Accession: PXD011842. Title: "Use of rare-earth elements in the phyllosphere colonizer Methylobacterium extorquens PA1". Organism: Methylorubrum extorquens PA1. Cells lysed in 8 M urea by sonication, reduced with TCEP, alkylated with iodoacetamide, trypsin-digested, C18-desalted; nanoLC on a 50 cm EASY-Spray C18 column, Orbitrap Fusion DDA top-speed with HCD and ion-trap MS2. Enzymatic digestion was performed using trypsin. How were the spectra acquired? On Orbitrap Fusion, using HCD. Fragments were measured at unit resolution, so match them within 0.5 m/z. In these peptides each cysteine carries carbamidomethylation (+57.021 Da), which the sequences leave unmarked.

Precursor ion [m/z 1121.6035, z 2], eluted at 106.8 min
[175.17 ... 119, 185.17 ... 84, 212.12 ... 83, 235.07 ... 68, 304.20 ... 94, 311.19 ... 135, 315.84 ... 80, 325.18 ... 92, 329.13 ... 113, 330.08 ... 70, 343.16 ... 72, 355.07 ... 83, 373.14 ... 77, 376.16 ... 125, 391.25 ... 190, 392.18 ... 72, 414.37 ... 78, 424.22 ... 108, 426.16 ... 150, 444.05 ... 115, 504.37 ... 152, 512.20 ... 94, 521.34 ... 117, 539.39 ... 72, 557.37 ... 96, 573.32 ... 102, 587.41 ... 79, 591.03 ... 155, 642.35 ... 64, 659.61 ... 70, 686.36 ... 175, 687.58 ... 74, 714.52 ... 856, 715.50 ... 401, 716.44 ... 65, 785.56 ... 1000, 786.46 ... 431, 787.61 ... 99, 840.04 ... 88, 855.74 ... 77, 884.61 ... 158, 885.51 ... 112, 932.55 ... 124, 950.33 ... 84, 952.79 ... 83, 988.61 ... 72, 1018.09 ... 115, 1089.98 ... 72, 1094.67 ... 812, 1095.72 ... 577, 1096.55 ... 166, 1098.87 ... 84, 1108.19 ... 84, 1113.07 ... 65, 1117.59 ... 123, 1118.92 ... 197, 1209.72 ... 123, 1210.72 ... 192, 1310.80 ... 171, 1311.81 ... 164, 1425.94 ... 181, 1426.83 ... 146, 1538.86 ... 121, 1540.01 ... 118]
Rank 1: IAGTVDFLDTDPLVAPLLSER
Reliability: near certain, 99%
Mods: none
Molecular formula: C101H164N24O33
Theoretical neutral mass: 2241.1893 Da
Error: +1.4 ppm
Matched intensity: 67%
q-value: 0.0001
Precursor neutral mass: 2241.192 Da
Stretches of unproven order: I1-A2, G3-T4, V5-D6, P12-L13, P16-L17
Ion assignments: 175.17 (y(1)), 185.17 (b(2)), 304.20 (y(2)), 325.18 (b(4)-H2O), 343.16 (b(4)), 373.14 (y(3)-H2O), 391.25 (y(3)), 392.18 (y(3) iso1), 414.37 (a(5)), 424.22 (b(5)-H2O), 504.37 (y(4)), 539.39 (b(6)-H2O), 557.37 (b(6)), 686.36 (b(7)-H2O), 714.52 (y(6)), 715.50 (y(6) iso1), 785.56 (y(7)), 786.46 (y(7) iso1), 884.61 (y(8)), 885.51 (y(8) iso1), 932.55 (b(9)), 1094.67 (y(10)), 1095.72 (y(10) iso1), 1209.72 (y(11)), 1310.80 (y(12)), 1311.81 (y(12) iso1), 1425.94 (y(13)), 1426.83 (y(13) iso1), 1538.86 (y(14)), 1540.01 (y(14) iso1)